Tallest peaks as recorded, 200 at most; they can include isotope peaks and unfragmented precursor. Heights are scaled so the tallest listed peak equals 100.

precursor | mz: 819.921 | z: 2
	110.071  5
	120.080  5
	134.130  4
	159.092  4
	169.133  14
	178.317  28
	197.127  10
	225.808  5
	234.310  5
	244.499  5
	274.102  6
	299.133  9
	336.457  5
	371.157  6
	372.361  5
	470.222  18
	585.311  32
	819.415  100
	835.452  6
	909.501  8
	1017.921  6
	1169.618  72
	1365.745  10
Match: SGEPVPYAALTATFSK, 0.90
Formula: C75H115N17O24; Calculated monoisotopic mass: 1637.8301 Da; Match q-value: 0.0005; Residues the ladder does not order: S1-E3, P6-Y7, A8-K16
Ions assigned:
909.501 → y9
1169.618 → y11
585.311 → y11^2+
1365.745 → y13
274.102 → b3
371.157 → b4
470.222 → b5
169.133 → PV-CO internal
197.127 → PV internal
120.080 → immonium F

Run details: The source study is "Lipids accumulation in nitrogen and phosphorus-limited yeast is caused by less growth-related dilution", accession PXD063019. The study covers Yarrowia lipolytica and Rhodotorula toruloides. Experimental condition: strain: IFO0880; material: cells; method: label-free data-dependent acquisition, Orbitrap Fusion Lumos. Protein digestion was performed with trypsin. Precursor fragmentation: HCD.